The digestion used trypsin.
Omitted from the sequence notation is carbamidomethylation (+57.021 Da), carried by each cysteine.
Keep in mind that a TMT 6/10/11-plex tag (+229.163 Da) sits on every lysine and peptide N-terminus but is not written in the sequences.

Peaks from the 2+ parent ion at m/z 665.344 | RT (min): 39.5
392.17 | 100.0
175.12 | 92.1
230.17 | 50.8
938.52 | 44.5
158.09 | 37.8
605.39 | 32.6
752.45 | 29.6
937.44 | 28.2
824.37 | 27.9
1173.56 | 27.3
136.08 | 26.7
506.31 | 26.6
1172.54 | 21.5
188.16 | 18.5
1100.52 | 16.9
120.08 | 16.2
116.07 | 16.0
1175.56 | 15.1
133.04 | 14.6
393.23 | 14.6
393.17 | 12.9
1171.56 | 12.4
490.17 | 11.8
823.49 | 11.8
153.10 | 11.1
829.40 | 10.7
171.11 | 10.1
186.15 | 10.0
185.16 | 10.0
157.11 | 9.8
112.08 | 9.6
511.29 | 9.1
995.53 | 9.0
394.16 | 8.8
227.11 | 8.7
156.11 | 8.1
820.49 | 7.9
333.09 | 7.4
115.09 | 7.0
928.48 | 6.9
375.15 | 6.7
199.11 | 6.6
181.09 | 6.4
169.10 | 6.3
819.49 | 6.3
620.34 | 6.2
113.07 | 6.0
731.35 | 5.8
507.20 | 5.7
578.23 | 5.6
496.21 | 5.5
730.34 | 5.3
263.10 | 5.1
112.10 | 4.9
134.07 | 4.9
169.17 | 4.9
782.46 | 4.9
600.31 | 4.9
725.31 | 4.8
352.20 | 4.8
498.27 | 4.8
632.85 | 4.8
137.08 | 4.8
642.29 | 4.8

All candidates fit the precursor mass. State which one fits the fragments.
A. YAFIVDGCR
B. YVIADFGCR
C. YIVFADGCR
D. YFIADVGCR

(C)
b and y ion matches: 8 for A, 8 for B, 14 for C and 6 for D.

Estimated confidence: near certain
Fragment assignments: 392.17 is y3, 175.12 is y1, 230.17 is cleaved tag, 938.52 is b6, 158.09 is y1-NH3, 605.39 is b3, 752.45 is b4, 937.44 is y8, 824.37 is y7, 136.08 is Y immonium, 506.31 is b2, 120.08 is F immonium, 133.04 is C(cam) immonium, 393.23 is b1, 490.17 is y4-NH3, 823.49 is b5, 157.11 is y1-H2O, 112.08 is R-NH3 immonium, 995.53 is b7, 333.09 is int(DGC), 375.15 is y3-NH3, 507.20 is y4, 578.23 is y5, 725.31 is y6